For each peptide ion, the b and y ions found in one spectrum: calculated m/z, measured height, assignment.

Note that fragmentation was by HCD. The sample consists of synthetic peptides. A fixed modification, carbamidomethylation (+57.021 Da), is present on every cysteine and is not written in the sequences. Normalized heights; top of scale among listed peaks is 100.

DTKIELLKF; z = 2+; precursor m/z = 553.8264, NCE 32
166.086   57 (y1)
217.082   11 (b2)
294.181   100 (y2)
345.177   15 (b3)
407.265   17 (y3)
445.789   34 (y7 2+)
458.261   43 (b4)
471.287   5 (b8 2+)
496.313   42 (y8 2+)
520.349   14 (y4)
587.304   43 (b5)
649.392   33 (y5)
700.388   79 (b6)
762.476   48 (y6)
813.472   51 (b7)
890.571   21 (y7)
941.567   8 (b8)

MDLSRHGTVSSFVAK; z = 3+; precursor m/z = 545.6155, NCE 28
147.113   16 (y1)
218.150   18 (y2)
247.075   23 (b2)
317.218   4 (y3)
360.159   2 (b3)
370.679   6 (b6 2+)
399.190   7 (b7 2+)
449.714   14 (b8 2+)
499.248   7 (b9 2+)
516.777   2 (y10 2+)
542.764   3 (b10 2+)
551.319   5 (y5)
586.280   10 (b11 2+)
594.828   4 (y11 2+)
603.292   4 (b5)
638.351   53 (y6)
659.814   15 (b12 2+)
694.886   60 (y13 2+)
709.348   11 (b13 2+)
737.419   12 (y7)
740.351   5 (b6)
744.867   8 (b14 2+)
752.399   100 (y14 2+)
838.467   5 (y8)
895.488   6 (y9)
898.420   2 (b8)
1032.547   1 (y10)
1318.621   1 (b12)

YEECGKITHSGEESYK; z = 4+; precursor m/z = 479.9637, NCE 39
147.113   100 (y1)
199.108   5 (y3 2+)
293.113   17 (b2)
310.176   32 (y2)
384.184   3 (y10 3+)
397.208   38 (y3)
422.156   5 (b3)
468.707   16 (y8 2+)
499.233   7 (y13 3+)
519.230   7 (y9 2+)
526.251   24 (y4)
575.772   7 (y10 2+)
585.261   6 (y15 3+)
639.820   5 (y11 2+)
655.293   12 (y5)
668.331   15 (y12 2+)
696.298   5 (b12 2+)
712.315   35 (y6)
748.346   10 (y13 2+)
799.347   57 (y7)
936.406   18 (y8)
1037.453   17 (y9)
1150.537   5 (y10)

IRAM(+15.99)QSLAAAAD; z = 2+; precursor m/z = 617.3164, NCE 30
205.082   100 (y2)
276.119   31 (y3)
341.230   6 (b3)
347.156   16 (y4)
352.181   20 (b6 2+)
408.723   33 (b7 2+)
418.193   11 (y5)
444.242   85 (b8 2+)
479.761   52 (b9 2+)
488.265   7 (b4)
515.279   13 (b10 2+)
616.324   13 (b5)
703.356   25 (b6)
816.440   55 (b7)
887.477   70 (b8)
958.514   61 (b9)
1029.551   33 (b10)

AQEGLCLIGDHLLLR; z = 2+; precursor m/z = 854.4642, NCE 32
175.119   19 (y1)
200.103   46 (b2)
288.203   12 (y2)
329.146   10 (b3)
386.167   13 (b4)
401.287   16 (y3)
468.785   3 (y8 2+)
499.251   10 (b5)
514.371   10 (y4)
525.327   1 (y9 2+)
605.342   9 (y10 2+)
651.430   62 (y5)
659.282   6 (b6)
661.884   3 (y11 2+)
690.395   10 (y12 2+)
754.916   13 (y13 2+)
766.457   11 (y6)
772.366   7 (b7)
818.946   1 (y14 2+)
823.478   100 (y7)
885.450   3 (b8)
936.562   56 (y8)
1049.647   38 (y9)
1194.557   2 (b11)
1209.677   54 (y10)
1307.641   3 (b12)
1322.761   7 (y11)
1379.783   21 (y12)
1420.725   2 (b13)
1508.825   17 (y13)
1533.809   1 (b14)

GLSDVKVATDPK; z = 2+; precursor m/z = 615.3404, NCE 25
147.113   2 (y1)
171.113   2 (b2)
244.166   100 (y2)
373.172   2 (b4)
429.258   1 (y8 2+)
472.240   4 (b5)
530.288   6 (y10 2+)
531.277   2 (y5)
600.335   1 (b6)
630.346   3 (y6)
699.404   5 (b7)
758.441   4 (y7)
770.441   2 (b8)
857.509   2 (y8)
986.515   55 (b10)
1059.568   2 (y10)

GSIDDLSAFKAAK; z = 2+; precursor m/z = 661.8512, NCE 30
145.061   9 (b2)
147.113   39 (y1)
218.150   18 (y2)
258.145   9 (b3)
289.187   26 (y3)
373.172   17 (b4)
417.282   20 (y4)
418.255   5 (y8 2+)
475.769   7 (y9 2+)
488.199   18 (b5)
533.282   31 (y10 2+)
564.350   22 (y5)
589.824   33 (y11 2+)
601.283   4 (b6)
633.340   14 (y12 2+)
635.388   33 (y6)
722.420   100 (y7)
835.504   36 (y8)
950.531   47 (y9)
1065.557   82 (y10)
1105.552   6 (b11)
1176.589   5 (b12)
1178.642   7 (y11)

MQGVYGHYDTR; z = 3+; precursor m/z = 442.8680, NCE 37
175.119   12 (y1)
260.106   4 (b2)
276.167   100 (y2)
317.128   2 (b3)
346.162   13 (y5 2+)
374.672   8 (y6 2+)
391.194   7 (y3)
456.204   5 (y7 2+)
554.257   21 (y4)
691.316   8 (y5)
748.337   23 (y6)
911.401   16 (y7)

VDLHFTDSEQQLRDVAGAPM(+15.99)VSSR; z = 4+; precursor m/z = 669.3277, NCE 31
175.119   3 (y1)
262.151   2 (y2)
346.673   100 (y6 2+)
349.183   14 (y3)
382.192   1 (y7 2+)
448.251   26 (y4)
465.246   11 (b4)
562.269   2 (b14 3+)
586.765   1 (b10 2+)
595.287   15 (y5)
612.314   8 (b5)
692.340   26 (y6)
713.362   2 (b6)
751.891   1 (y14 2+)
763.377   1 (y7)
785.386   3 (b13 2+)
815.920   1 (y15 2+)
820.398   4 (y8)
828.389   6 (b7)
842.900   17 (b14 2+)
891.435   1 (y9)
892.434   10 (b15 2+)
915.421   1 (b8)
927.953   4 (b16 2+)
956.463   23 (b17 2+)
991.982   12 (b18 2+)
1044.463   2 (b9)
1172.522   2 (b10)